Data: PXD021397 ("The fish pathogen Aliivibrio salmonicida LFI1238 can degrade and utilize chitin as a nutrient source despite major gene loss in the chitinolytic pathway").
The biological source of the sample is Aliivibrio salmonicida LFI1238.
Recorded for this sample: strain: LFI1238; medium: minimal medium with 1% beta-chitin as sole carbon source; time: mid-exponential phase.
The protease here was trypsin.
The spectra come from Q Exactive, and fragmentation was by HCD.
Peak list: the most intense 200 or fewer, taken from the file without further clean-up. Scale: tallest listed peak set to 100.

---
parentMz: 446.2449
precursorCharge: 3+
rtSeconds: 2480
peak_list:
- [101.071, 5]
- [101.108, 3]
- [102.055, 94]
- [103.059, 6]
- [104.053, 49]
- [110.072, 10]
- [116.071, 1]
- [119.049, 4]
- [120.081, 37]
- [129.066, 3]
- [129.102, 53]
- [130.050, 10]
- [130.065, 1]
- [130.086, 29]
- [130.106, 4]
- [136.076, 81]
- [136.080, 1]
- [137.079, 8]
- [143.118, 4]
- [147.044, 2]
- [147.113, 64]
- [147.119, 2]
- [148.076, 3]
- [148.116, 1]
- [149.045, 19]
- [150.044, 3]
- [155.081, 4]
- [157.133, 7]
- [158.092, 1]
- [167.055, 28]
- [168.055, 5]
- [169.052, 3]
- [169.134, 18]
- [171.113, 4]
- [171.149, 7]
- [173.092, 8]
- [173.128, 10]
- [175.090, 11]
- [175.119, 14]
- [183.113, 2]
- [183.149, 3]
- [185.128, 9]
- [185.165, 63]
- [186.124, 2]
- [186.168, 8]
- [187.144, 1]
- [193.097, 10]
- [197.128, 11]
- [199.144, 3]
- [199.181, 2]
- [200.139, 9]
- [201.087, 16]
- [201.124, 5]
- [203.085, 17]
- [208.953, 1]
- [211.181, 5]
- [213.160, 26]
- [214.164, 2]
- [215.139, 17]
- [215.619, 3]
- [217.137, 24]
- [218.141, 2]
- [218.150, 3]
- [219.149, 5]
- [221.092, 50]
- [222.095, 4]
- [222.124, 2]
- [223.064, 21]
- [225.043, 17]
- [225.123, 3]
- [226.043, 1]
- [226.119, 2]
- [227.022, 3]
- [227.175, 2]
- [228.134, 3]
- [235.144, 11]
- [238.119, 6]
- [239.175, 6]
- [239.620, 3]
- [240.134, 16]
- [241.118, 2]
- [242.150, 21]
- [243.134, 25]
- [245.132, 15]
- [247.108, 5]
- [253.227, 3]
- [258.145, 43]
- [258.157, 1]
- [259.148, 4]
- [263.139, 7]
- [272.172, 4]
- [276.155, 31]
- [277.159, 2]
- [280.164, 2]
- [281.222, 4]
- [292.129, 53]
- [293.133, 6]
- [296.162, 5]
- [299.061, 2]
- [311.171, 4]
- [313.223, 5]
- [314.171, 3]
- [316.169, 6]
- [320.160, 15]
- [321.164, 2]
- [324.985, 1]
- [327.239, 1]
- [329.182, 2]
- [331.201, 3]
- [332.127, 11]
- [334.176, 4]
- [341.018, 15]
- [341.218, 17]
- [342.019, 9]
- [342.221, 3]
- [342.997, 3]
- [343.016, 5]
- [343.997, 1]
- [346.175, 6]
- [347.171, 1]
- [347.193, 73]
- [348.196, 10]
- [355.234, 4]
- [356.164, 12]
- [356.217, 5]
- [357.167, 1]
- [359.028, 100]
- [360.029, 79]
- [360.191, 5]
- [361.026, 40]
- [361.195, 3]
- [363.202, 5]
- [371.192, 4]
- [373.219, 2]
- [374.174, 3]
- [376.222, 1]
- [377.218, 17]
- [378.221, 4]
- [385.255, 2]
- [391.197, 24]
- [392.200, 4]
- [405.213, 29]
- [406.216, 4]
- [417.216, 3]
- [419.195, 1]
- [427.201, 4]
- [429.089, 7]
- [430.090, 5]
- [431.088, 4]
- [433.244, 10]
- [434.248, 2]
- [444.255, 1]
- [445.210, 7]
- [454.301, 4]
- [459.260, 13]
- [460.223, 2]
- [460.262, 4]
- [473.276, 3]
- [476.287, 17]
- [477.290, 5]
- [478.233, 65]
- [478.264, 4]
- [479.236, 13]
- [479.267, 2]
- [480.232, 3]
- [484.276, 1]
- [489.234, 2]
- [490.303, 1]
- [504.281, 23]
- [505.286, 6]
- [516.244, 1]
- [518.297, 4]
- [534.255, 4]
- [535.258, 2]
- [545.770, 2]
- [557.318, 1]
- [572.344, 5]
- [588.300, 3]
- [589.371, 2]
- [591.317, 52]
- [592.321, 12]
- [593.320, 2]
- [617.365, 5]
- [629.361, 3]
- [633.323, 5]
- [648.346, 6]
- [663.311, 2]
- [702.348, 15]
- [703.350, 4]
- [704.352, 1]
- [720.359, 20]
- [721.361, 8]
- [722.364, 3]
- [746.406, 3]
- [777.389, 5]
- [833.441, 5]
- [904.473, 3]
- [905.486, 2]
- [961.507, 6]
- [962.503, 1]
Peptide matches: {"IVYGALELMAEK": "firm"}
Formula: C61H101N13O18S; Calculated monoisotopic mass: 1335.7108 Da; Share of listed intensity explained: 53%; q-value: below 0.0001; Protein: Small ribosomal subunit protein uS7 (rpsG, B6EPR6); Measured neutral mass: 1335.713 Da; Residues whose order the peaks leave open: I1-V2
Peak annotations:
ion	m/z
imm K	101.11
imm E	102.06
imm E isotope	103.06
imm M	104.05
y1-H2O	129.10
y1-NH3	130.09
imm Y	136.08
imm Y isotope	137.08
y1	147.11
y1 isotope	148.12
a2	185.17
a2 isotope	186.17
b2	213.16
b2 isotope	214.16
y4++	239.62
GAL internal	242.15
y2-H2O	258.15
y2-H2O isotope	259.15
y2	276.16
y2 isotope	277.16
YGA internal	292.13
YGA internal isotope	293.13
y5++	296.16
ALE internal	314.17
LMA internal	316.17
VYG internal	320.16
VYG internal isotope	321.16
y3-H2O	329.18
MAE internal	332.13
y3	347.19
y3 isotope	348.20
ELM-H2O internal	356.16
LEL internal	356.22
ELM-H2O internal isotope	357.17
GALE internal	371.19
ELM internal	374.17
b3	376.22
VYGA internal	391.20
VYGA internal isotope	392.20
YGAL internal	405.21
YGAL internal isotope	406.22
b4	433.24
b4 isotope	434.25
ELMA internal	445.21
y4-H2O	460.22
a5	476.29
a5 isotope	477.29
y4	478.23
y4 isotope	479.24
b5	504.28
b5 isotope	505.29
a6	589.37
y5	591.32
y5 isotope	592.32
y5 2nd isotope	593.32
b6	617.37
y6-H2O	702.35
y6-H2O isotope	703.35
y6-H2O 2nd isotope	704.35
y6	720.36
y6 isotope	721.36
y6 2nd isotope	722.36
b7	746.41
y7	833.44
y8	904.47
y9	961.51
y9 isotope	962.50